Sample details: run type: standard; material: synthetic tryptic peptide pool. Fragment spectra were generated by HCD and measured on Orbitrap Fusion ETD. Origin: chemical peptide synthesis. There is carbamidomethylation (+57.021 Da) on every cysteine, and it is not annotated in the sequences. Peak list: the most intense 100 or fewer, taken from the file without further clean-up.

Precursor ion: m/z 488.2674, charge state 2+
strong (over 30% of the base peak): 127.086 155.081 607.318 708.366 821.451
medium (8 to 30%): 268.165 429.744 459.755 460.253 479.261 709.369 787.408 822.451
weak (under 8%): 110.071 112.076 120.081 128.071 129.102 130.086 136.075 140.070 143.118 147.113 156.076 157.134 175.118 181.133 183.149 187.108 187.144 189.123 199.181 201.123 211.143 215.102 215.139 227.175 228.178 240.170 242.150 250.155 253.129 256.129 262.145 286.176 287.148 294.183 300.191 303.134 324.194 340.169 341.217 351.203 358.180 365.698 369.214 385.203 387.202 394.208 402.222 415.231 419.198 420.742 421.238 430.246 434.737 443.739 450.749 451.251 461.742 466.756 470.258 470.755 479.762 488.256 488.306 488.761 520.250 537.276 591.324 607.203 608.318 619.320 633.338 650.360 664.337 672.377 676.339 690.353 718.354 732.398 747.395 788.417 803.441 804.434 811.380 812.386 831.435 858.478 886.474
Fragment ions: imm F (120.081), a2 (127.086), b2 (155.081), int PL-CO (183.149), int DV-CO (187.108), int LT-CO (187.144), y2 (189.123), int PL (211.143), int DV (215.102), int LT (215.139), a3 (240.170), b3-H2O (250.155), b3 (268.165), a4 (341.217), b4-H2O (351.203), b4 (369.214), b7-H2O²⁺ (385.203), b7²⁺ (394.208), y7-H2O²⁺ (402.222), int FRD (419.198), b8-H2O²⁺ (434.737), b8²⁺ (443.739), y8-H2O²⁺ (450.749), y8-H2O²⁺ isotope (451.251), y8²⁺ (459.755), y8²⁺ isotope (460.253), precursor-H2O²⁺ (479.261), precursor-H2O²⁺ isotope (479.762), int TFRD (520.250), y5 (607.318), y5 isotope (608.318), b6 (672.377), y6-H2O (690.353), y6 (708.366), y6 isotope (709.369), b7 (787.408), b7 isotope (788.417), y7-H2O (803.441), y7-H2O isotope (804.434), y7 (821.451), y7 isotope (822.451), a8 (858.478), b8 (886.474)
ID: GPLTFRDVA 99%
Modified residues: none | Chemical formula: C44H70N12O13 | Monoisotopic mass: 974.5185 Da | Precursor error: +1.8 ppm | Matched intensity: 77% | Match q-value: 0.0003 | Termini: one end was not made by the enzyme